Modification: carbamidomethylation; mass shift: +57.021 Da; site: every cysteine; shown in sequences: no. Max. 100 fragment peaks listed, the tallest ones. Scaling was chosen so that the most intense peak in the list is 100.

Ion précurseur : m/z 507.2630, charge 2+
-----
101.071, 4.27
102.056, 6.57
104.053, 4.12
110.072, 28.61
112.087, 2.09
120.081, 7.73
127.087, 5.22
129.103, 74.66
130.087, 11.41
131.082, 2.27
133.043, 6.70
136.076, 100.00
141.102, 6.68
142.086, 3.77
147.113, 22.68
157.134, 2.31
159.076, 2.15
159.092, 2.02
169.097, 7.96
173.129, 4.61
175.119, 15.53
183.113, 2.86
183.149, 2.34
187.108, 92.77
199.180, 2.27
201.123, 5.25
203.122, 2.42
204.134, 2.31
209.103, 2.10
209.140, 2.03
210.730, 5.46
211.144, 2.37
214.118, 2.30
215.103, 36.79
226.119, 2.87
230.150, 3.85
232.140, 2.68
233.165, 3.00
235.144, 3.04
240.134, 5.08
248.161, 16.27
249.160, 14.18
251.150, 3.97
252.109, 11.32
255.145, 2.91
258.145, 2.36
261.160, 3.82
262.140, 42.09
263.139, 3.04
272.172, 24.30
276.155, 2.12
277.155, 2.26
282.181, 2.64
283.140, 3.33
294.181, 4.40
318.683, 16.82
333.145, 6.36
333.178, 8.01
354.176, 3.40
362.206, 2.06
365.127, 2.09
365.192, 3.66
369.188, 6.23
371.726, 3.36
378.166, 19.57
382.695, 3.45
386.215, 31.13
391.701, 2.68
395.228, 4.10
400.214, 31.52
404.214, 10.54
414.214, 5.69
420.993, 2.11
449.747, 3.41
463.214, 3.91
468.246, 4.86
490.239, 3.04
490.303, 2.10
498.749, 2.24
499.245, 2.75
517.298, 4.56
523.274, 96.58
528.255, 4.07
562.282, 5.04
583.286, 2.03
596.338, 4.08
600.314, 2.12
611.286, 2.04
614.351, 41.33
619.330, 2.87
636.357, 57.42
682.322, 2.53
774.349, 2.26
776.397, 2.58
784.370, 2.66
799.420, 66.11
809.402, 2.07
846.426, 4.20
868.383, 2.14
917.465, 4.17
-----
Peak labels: imm. H (110.07), imm. R-NH3 (112.09), imm. Y (136.08), y1 (175.12), a2 (187.11), b2 (215.10), int(VY-CO) (235.14), int(YL-CO) (249.16), int(LH) (251.15), int(HN) (252.11), y2-NH3 (255.15), y4^2 (262.14), int(VY) (263.14), y2 (272.17), int(YL) (277.16), y5^2 (318.68), int(LHN) (365.19), y3-NH3 (369.19), b3 (378.17), y3 (386.22), y6-NH3^2 (391.70), y6^2 (400.21), int(YLH) (414.21), y7^2 (449.75), parent-NH3^2 (498.75), y4 (523.27), int(YLHN) (528.26), y5-NH3 (619.33), y5 (636.36), y6 (799.42)
Sequence: DVYLHNPR
Probability correct: 99%
Could also be: none found
Mods: none
Calculated mass: 1012.5090 Da
Error: +2.4 ppm
Source protein: Protein DD3-3-like (LOC116291290, A0A6P8HH88)
Location: 20-27
Termini: one end was not made by the enzyme
Residues the ladder does not order: none

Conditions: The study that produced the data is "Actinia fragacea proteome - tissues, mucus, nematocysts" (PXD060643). The sample is from Actinia fragacea. Sample details: extract: SDT buffer protein extract, trypsin digest. The proteins were cleaved with trypsin. The instrument in this experiment was Q Exactive HF; ions were fragmented by HCD.